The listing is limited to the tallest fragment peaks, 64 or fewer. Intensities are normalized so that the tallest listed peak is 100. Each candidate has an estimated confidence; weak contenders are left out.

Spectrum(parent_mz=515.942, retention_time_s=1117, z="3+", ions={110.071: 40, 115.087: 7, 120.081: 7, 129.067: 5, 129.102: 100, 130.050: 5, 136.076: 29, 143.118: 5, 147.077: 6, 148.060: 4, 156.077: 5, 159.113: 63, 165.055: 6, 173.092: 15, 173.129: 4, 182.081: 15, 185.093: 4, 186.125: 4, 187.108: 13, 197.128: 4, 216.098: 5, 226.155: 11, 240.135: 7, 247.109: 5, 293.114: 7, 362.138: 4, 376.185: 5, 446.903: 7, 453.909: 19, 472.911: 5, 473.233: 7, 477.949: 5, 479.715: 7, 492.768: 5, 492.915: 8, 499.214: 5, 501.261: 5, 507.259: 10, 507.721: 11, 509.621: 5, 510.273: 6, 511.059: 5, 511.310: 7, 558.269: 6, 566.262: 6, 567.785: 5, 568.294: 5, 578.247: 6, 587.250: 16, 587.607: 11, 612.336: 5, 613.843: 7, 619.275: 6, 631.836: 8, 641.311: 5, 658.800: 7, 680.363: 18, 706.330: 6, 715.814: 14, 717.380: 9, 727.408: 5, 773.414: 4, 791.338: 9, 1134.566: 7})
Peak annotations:
376.185	y3
578.247	y5
706.330	y6
1134.566	y10
567.785	y10++
631.836	y11++
680.363	y12++
453.909	y12+++
187.108	b2
159.113	a2
510.273	precursor-NH3+++
773.414	precursor++
Likeliest peptide: SVPKVETVKSDNKD
Probability correct: 90%
Mods: none
Chemical formula: C65H112N18O25
Calculated monoisotopic mass: 1544.8046 Da
Matched intensity: 24%
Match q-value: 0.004
Source protein: Eukaryotic translation initiation factor 5 (EIF5, P55010)
Observed mass: 1544.804 Da

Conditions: The study covers Escherichia coli and Homo sapiens. Conditions of this sample: strain: A549; material: cells. Digestion protocol: none (no protease). Instrument and fragmentation method: Orbitrap Exploris 480, HCD.